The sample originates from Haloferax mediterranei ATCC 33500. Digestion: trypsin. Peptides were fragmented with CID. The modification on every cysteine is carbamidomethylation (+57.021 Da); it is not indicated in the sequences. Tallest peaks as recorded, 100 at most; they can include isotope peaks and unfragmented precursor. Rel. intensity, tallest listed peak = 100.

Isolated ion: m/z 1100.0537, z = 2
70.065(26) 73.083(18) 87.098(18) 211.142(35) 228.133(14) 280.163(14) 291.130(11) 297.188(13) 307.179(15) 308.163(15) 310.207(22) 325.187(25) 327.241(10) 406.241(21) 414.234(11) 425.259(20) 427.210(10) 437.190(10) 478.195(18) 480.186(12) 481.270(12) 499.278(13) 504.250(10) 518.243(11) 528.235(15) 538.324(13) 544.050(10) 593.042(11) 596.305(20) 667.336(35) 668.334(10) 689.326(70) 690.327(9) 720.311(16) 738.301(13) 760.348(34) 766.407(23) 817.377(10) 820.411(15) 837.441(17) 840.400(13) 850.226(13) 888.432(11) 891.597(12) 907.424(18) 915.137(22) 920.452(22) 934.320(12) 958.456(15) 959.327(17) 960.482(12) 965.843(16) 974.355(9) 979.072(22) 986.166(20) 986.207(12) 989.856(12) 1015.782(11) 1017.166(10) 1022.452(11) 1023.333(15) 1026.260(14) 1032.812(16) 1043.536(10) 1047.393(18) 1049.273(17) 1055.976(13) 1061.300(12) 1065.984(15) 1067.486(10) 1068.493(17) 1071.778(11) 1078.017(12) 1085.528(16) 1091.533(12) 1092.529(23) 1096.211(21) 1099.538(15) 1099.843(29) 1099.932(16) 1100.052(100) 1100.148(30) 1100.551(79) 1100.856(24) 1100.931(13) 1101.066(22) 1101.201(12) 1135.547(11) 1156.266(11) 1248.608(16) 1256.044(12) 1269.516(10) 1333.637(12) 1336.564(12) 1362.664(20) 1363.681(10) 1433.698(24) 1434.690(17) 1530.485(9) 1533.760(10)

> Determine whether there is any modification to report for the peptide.
No, nothing to report.

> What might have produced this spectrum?
NPIVGDAVANLLDFAGNDVER (confidence 0.99)

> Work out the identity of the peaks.
70.065 = immonium P; 297.188 = a3; 307.179 = b3-H2O; 308.163 = b3-NH3; 325.187 = b3; 406.241 = b4-H2O; 481.270 = b5; 596.305 = b6; 667.336 = b7; 668.334 = b7 isotope; 689.326 = y6; 690.327 = y6 isotope; 760.348 = y7; 766.407 = b8; 820.411 = b9-NH3; 837.441 = b9; 888.432 = y17++; 907.424 = y8; 1022.452 = y9; 1091.533 = precursor-NH3++; 1100.052 = precursor++; 1100.551 = precursor++ isotope; 1135.547 = y10; 1248.608 = y11; 1362.664 = y12; 1433.698 = y13; 1434.690 = y13 isotope